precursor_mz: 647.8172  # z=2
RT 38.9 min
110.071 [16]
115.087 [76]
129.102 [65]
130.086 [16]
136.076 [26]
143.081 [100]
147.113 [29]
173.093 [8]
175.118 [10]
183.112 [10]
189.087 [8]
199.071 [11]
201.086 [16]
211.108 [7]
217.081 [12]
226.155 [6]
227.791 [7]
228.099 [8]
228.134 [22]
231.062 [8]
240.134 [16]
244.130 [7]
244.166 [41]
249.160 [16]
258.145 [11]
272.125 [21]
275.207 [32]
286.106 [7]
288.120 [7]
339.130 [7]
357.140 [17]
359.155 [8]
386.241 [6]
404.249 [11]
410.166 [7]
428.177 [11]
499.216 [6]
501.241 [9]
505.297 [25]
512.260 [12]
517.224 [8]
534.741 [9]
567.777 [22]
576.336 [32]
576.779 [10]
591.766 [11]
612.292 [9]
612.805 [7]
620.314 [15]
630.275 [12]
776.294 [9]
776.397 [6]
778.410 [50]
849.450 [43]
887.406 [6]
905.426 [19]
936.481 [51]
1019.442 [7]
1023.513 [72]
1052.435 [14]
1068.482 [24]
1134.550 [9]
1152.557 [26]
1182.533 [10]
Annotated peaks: 115.087 = a2 | 129.102 = y1-H2O | 130.086 = y1-NH3 | 143.081 = b2 | 147.113 = y1 | 173.093 = AT internal | 189.087 = ES-CO internal | 199.071 = ES-H2O internal | 201.086 = AE internal | 217.081 = ES internal | 240.134 = EK-H2O internal | 244.130 = a3 | 258.145 = EK internal | 272.125 = b3 | 275.207 = y2 | 288.120 = AES internal | 359.155 = b4 | 386.241 = y3-H2O | 404.249 = y3 | 428.177 = b5-H2O | 499.216 = b6-H2O | 505.297 = y4 | 512.260 = y10++ | 517.224 = b6 | 567.777 = y11-H2O++ | 576.336 = y5 | 576.779 = y11++ | 778.410 = y7 | 849.450 = y8 | 936.481 = y9 | 1023.513 = y10 | 1134.550 = y11-H2O | 1152.557 = y11
Best candidate: AAESSAMAATEKK
Estimated confidence: almost certain
PTMs: none | Molecular formula: C52H91N15O21S | Theoretical neutral mass: 1293.6235 Da | Precursor error: -2.8 ppm | Intensity explained: 69% | Backbone bonds with an ion: 10 of 12 | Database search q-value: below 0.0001 | Measured neutral mass: 1293.620 Da | Order taken from the database: M7-A8

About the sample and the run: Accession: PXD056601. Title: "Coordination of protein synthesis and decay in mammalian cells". The sample originates from Mus musculus. Digest: trypsin. MS instrument: Orbitrap Exploris 480 | fragmentation: HCD.